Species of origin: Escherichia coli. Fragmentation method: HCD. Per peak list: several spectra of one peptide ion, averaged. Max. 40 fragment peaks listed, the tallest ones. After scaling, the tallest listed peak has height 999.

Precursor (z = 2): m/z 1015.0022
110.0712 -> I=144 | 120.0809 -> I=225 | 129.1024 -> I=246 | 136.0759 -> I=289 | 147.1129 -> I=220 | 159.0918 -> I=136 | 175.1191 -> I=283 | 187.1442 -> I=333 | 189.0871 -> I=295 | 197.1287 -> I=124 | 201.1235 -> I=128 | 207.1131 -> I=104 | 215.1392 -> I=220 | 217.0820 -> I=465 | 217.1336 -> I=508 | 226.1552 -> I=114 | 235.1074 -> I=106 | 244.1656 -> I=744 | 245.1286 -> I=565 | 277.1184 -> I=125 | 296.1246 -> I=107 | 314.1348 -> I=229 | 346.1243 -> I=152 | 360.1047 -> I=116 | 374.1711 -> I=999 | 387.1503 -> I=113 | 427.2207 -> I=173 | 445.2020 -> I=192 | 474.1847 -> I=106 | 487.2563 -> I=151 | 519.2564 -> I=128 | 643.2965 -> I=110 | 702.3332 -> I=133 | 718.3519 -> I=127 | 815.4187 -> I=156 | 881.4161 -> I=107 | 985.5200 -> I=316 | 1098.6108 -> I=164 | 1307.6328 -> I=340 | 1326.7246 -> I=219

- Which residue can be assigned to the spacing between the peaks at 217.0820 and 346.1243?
  The gap amounts to 129.0423; the matching residue is glutamate (E) at residue mass 129.0426.

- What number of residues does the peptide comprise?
  A total of 19 residues.

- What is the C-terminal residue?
  K, that is, lysine.

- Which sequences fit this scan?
  1. SEESNGVDLLGIIDEDVPK [99%]

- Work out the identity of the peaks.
  - 244.1656: y2
- 217.0820: b2
- 985.5200: y9
- 189.0871: a2
- 129.1024: y1-18
- 147.1129: y1
- 1326.7246: y12
- 1098.6108: y10
- 815.4187: y7
- 346.1243: b3
- 702.3332: y6
- 360.1047: int(DED)
- 226.1552: y2-18

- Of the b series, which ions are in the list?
  b2 and b3.

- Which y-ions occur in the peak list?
  y1, y2, y6, y7, y9, y10 and y12.

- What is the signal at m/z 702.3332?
  Ion: y6. m/z: 702.3332. Corresponds to the last 6 residues (DEDVPK), charge 1+.

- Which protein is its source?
  Imidazole glycerol phosphate synthase subunit HisH (hisH, P60595), residues 87 to 105.